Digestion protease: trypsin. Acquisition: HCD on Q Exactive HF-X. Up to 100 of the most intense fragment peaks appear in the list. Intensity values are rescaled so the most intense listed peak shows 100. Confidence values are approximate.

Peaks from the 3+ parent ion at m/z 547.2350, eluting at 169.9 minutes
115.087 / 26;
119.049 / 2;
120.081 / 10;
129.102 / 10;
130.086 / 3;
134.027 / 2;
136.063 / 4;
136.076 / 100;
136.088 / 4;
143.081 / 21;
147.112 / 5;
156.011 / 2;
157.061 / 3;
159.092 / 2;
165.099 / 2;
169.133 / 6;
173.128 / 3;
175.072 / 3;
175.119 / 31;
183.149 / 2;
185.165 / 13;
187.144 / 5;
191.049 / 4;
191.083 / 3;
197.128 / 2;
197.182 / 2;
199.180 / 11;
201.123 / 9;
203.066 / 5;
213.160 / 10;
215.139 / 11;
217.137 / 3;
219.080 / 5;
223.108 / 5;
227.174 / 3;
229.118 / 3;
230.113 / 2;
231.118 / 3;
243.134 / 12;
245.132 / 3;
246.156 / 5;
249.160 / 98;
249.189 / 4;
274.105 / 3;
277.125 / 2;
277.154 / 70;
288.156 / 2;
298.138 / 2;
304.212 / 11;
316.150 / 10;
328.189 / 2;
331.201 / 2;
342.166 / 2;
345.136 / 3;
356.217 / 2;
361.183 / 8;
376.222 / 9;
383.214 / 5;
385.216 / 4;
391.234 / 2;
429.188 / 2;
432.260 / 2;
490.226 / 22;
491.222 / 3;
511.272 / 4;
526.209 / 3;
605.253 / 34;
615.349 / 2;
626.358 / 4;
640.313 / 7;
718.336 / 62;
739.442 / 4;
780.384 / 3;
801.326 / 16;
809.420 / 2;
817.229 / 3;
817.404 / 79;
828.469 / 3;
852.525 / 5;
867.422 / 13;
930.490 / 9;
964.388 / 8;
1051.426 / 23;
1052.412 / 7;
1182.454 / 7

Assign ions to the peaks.
175.119 -> y1; 246.156 -> y2; 383.214 -> y3; 511.272 -> y4; 640.313 -> y5; 801.326 -> y6; 964.388 -> y7; 1051.426 -> y8; 526.209 -> y8++; 1182.454 -> y9; 143.081 -> b2; 230.113 -> b3; 345.136 -> b4; 115.087 -> a2; 274.105 -> int ASD; 298.138 -> int SDL-H2O; 316.150 -> int SDL; 136.076 -> immonium Y

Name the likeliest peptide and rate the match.
AASDLMSYC(cm)EQHAR (firm, 99%)

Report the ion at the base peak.
The peak at m/z 136.076 is assigned to immonium Y, which represents the immonium ion of tyrosine.

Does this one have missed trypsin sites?
The peptide contains none.